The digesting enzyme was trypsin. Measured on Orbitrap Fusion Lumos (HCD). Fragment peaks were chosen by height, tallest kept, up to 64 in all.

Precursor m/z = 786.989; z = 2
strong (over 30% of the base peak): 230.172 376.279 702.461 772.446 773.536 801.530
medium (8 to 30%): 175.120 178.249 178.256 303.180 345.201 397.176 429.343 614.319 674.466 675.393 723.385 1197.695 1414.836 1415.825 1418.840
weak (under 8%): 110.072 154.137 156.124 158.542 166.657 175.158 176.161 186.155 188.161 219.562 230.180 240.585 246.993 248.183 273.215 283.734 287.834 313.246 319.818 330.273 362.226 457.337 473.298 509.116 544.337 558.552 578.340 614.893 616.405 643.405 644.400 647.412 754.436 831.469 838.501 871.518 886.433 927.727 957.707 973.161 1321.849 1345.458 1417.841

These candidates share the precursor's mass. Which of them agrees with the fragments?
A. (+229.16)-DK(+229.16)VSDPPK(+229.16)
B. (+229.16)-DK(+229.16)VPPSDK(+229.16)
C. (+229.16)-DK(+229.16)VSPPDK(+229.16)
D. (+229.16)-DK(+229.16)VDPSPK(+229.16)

Selected: B, (+229.16)-DK(+229.16)VPPSDK(+229.16). How many b and y ions match? 8 for A, 10 for B, 8 for C and 8 for D.

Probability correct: 0.99
Labelled peaks: 376.279 (y1), 578.340 (y3), 675.393 (y4), 772.446 (y5), 871.518 (y6), 614.893 (y7++), 345.201 (b1), 702.461 (b2), 801.530 (b3), 1197.695 (b7), 473.298 (y2-H2O), 754.436 (y5-H2O), 674.466 (a2), 773.536 (a3), 397.176 (internal-PPSD), 429.343 (internal-K(+229.16)V-CO), 457.337 (internal-K(+229.16)V), 230.172 (whole tag)